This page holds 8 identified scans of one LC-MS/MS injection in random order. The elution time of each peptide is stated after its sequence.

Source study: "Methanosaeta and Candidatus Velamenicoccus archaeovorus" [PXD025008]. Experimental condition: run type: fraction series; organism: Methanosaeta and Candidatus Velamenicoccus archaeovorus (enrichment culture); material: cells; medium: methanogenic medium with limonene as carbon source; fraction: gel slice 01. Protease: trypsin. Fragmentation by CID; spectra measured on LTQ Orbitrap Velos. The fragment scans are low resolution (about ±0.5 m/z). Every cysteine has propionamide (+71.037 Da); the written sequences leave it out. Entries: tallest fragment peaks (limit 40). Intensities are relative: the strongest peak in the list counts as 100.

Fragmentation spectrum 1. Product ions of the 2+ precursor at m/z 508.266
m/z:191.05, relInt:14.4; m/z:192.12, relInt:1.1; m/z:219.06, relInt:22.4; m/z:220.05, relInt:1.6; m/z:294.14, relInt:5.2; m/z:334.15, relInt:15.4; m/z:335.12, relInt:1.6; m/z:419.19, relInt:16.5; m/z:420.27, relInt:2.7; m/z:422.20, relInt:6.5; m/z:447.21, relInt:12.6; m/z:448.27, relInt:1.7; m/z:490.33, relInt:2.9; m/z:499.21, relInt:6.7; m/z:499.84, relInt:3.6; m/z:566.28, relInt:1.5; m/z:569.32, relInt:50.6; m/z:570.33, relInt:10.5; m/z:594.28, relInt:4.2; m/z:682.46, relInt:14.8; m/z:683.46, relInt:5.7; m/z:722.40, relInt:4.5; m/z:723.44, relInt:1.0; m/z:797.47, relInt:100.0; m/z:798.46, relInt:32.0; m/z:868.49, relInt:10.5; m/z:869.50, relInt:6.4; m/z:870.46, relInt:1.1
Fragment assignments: 294.14 [y2], 422.20 [y3], 569.32 [y4], 682.46 [y5], 797.47 [y6], 868.49 [y7], 219.06 [b2], 334.15 [b3], 447.21 [b4], 594.28 [b5], 722.40 [b6], 191.05 [a2], 419.19 [a4], 499.21 [prec-18^2+], 448.27 [b4 M+1], 570.33 [y4 M+1], 683.46 [y5 M+1], 723.44 [b6 M+1], 798.46 [y6 M+1]
Shortlist:
1. FADIFQFK: 0.99
Elution time: 62.2 minutes

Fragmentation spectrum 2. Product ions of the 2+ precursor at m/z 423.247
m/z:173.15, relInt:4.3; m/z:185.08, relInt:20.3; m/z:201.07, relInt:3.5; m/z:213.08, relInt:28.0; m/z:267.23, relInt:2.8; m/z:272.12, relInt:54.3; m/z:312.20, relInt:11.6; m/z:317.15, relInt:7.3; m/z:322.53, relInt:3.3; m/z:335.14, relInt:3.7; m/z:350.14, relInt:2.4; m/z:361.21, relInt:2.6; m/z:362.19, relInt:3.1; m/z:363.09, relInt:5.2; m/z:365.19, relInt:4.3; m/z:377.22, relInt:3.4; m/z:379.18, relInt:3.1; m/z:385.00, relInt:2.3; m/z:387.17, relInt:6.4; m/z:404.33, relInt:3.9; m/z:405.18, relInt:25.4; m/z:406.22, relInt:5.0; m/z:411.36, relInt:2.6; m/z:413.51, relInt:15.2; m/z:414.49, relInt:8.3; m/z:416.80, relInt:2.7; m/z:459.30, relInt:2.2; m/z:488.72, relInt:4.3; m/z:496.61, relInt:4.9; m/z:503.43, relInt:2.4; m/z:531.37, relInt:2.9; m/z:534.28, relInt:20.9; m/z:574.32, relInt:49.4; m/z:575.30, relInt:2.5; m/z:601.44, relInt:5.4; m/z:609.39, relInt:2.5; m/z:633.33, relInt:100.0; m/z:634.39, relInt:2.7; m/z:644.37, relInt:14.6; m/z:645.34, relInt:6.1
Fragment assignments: 272.12 [y2], 387.17 [y3], 534.28 [y4], 633.33 [y5], 317.15 [y5^2+], 213.08 [b2], 312.20 [b3], 459.30 [b4], 574.32 [b5], 185.08 [a2], 575.30 [b5 M+1], 634.39 [y5 M+1]
Shortlist:
1. LVVFDPR: 0.95
Elution time: 38.8 minutes

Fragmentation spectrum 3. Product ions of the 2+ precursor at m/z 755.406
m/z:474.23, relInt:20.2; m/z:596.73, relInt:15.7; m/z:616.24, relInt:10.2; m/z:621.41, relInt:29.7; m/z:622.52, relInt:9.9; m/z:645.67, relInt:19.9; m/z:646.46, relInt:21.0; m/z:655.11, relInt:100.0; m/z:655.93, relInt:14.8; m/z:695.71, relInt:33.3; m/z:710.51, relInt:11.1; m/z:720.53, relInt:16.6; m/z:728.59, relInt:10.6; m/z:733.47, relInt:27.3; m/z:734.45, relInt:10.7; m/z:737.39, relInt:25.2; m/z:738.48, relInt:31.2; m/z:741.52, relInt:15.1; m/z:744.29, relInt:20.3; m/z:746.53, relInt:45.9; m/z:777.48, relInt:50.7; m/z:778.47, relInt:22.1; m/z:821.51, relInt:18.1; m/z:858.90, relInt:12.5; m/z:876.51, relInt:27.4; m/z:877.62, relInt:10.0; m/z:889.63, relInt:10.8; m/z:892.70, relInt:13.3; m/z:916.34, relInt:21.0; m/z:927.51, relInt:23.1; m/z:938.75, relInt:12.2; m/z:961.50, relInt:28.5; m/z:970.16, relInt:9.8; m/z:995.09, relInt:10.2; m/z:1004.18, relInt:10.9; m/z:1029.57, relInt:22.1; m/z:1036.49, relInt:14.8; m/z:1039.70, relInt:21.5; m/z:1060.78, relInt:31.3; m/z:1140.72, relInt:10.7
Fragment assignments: 474.23 [y4], 621.41 [y5], 720.53 [y6], 777.48 [y7], 876.51 [y8], 1039.70 [y9], 1140.72 [y10], 655.11 [y12^2+], 733.47 [b7], 889.63 [b9], 1036.49 [b10], 616.24 [b6-18], 746.53 [prec-18^2+], 622.52 [y5 M+1], 734.45 [b7 M+1], 778.47 [y7 M+1], 877.62 [y8 M+1]
Shortlist:
1. SNPATYVGVFSVIR: 0.99
Elution time: 61.3 minutes

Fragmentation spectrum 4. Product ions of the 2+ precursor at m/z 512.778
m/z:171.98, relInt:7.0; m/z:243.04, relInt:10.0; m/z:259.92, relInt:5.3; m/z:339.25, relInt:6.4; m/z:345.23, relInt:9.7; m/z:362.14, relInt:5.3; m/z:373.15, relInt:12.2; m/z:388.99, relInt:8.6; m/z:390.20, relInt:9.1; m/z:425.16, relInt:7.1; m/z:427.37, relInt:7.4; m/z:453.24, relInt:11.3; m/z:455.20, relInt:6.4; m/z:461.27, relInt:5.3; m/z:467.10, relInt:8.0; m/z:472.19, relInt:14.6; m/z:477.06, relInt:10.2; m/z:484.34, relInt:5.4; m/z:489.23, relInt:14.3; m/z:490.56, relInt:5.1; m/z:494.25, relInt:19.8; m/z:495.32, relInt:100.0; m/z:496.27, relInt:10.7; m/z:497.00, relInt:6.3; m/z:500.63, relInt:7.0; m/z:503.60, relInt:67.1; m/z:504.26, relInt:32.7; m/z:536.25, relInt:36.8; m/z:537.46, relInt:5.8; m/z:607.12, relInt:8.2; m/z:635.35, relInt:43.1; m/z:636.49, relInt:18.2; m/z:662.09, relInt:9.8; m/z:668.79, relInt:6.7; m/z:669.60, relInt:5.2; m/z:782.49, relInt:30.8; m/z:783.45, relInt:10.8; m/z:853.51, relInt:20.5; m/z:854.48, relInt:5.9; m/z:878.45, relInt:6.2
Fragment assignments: 388.99 [y3], 536.25 [y4], 635.35 [y5], 782.49 [y6], 853.51 [y7], 427.37 [y7^2+], 484.34 [y8^2+], 171.98 [b2], 243.04 [b3], 390.20 [b4], 489.23 [b5], 878.45 [b8], 373.15 [b4-17], 472.19 [b5-17], 362.14 [a4], 461.27 [a5], 503.60 [prec-18^2+], 636.49 [y5 M+1], 783.45 [y6 M+1], 854.48 [y7 M+1]
Shortlist:
1. GNAFVFEIK: 0.99
Elution time: 52.3 minutes

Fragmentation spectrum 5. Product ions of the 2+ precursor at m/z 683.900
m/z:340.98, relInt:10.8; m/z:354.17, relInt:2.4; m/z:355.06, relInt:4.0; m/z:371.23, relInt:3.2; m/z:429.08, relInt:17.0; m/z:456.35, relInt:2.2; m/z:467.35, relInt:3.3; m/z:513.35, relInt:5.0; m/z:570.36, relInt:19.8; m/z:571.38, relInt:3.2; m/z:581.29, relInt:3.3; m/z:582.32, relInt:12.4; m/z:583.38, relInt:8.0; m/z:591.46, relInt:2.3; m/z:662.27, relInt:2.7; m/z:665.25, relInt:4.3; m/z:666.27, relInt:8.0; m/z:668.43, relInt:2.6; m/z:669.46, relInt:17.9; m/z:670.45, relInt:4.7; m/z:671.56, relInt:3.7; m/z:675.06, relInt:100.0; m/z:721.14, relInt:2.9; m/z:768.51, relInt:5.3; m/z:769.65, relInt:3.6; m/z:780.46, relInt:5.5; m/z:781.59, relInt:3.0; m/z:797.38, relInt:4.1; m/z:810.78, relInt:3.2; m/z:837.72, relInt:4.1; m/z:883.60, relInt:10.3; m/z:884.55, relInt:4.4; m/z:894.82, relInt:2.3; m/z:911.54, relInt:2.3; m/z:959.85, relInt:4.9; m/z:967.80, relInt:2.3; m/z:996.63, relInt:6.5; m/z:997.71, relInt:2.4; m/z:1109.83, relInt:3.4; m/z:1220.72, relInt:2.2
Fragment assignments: 513.35 [y5], 570.36 [y6], 669.46 [y7], 768.51 [y8], 883.60 [y9], 996.63 [y10], 1109.83 [y11], 371.23 [b3], 797.38 [b7], 911.54 [b9], 354.17 [b3-17], 467.35 [b4-17], 581.29 [b5-18], 582.32 [b5-17], 780.46 [b7-17], 675.06 [prec-18^2+], 781.59 [b7-17 M+1], 884.55 [y9 M+1], 997.71 [y10 M+1]
Shortlist:
1. QEIIDVVGGPVLK: 0.99
Elution time: 55.9 minutes

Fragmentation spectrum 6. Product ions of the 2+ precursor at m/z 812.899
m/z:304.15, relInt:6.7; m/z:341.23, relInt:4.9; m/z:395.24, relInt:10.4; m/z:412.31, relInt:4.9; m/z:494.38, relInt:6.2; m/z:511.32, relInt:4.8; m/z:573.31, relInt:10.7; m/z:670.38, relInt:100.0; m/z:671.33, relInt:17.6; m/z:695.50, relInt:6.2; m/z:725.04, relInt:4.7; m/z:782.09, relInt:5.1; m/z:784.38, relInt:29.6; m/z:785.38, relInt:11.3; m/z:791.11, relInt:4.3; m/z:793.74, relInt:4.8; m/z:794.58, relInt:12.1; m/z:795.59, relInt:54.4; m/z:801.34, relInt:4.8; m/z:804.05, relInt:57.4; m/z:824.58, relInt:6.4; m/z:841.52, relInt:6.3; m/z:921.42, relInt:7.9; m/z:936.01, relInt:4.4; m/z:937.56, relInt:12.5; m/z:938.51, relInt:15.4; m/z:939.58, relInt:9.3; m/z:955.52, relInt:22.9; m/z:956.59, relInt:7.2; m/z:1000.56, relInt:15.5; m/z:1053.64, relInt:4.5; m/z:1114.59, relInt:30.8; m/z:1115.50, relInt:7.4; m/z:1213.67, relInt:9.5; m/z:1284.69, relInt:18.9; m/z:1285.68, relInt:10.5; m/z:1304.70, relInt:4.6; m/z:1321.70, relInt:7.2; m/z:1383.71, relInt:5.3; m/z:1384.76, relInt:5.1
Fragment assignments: 304.15 [y2], 573.31 [y5], 670.38 [y6], 784.38 [y7], 1000.56 [y9], 1114.59 [y10], 1213.67 [y11], 1284.69 [y12], 1383.71 [y13], 341.23 [b3], 412.31 [b4], 511.32 [b5], 841.52 [b8], 955.52 [b9], 1321.70 [b13], 395.24 [b4-17], 494.38 [b5-17], 695.50 [b7-17], 824.58 [b8-17], 937.56 [b9-18], 938.51 [b9-17], 1304.70 [b13-17], 804.05 [prec-18^2+], 671.33 [y6 M+1], 785.38 [y7 M+1], 939.58 [b9-17 M+1], 956.59 [b9 M+1], 1115.50 [y10 M+1], 1285.68 [y12 M+1], 1384.76 [y13 M+1]
Shortlist:
1. QLVAVNSENPPGDER: 0.99
Elution time: 29.8 minutes

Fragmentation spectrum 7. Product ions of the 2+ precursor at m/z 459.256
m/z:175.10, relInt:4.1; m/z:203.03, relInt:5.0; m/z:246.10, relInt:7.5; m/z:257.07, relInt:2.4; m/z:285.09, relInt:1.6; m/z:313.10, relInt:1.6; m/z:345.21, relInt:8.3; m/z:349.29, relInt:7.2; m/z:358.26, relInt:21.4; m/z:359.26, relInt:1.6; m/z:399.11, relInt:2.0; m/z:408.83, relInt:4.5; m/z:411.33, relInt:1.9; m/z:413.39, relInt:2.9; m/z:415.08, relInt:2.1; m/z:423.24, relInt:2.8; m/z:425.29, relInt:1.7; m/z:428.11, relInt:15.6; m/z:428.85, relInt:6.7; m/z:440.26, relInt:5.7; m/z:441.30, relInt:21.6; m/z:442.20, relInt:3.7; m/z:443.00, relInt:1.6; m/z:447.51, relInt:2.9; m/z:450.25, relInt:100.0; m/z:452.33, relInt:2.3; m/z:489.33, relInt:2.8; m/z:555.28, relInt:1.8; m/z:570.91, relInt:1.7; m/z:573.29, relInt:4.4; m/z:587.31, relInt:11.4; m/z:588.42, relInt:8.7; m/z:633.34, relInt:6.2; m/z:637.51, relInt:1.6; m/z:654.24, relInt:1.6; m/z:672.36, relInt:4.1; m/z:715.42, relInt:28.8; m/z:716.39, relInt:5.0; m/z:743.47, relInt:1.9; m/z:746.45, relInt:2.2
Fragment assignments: 246.10 [y2], 345.21 [y3], 587.31 [y5], 715.42 [y6], 358.26 [y6^2+], 408.83 [y7^2+], 203.03 [b2], 573.29 [b5], 672.36 [b6], 440.26 [y4-18], 441.30 [y4-17], 313.10 [b3-18], 555.28 [b5-18], 450.25 [prec-18^2+], 716.39 [y6 M+1]
Shortlist:
1. TTQELVAR: 0.99
Elution time: 16.4 minutes

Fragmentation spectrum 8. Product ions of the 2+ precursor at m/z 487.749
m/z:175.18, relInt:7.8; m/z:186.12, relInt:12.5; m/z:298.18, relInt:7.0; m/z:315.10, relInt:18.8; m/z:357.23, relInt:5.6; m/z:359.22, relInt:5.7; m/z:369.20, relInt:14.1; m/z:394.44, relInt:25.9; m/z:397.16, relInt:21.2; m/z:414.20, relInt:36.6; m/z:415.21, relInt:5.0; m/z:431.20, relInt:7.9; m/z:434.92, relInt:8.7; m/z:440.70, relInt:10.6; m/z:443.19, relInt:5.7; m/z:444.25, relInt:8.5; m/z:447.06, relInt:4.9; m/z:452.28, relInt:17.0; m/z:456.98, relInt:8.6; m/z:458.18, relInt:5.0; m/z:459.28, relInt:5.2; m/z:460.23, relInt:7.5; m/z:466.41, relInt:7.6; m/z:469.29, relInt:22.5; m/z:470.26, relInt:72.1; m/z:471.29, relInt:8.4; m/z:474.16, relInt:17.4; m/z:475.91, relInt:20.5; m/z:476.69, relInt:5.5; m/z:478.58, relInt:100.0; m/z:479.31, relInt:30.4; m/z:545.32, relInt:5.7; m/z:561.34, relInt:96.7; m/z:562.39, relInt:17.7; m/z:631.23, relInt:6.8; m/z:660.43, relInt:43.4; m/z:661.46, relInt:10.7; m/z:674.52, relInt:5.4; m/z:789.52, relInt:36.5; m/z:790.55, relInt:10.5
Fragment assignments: 175.18 [y1], 359.22 [y3], 474.16 [y4], 561.34 [y5], 660.43 [y6], 789.52 [y7], 452.28 [y8^2+], 186.12 [b2], 315.10 [b3], 414.20 [b4], 298.18 [b3-17], 397.16 [b4-17], 478.58 [prec-18^2+], 415.21 [b4 M+1], 562.39 [y5 M+1], 661.46 [y6 M+1], 790.55 [y7 M+1]
Shortlist:
1. ANEVSDAIR: 0.99
Elution time: 22.0 minutes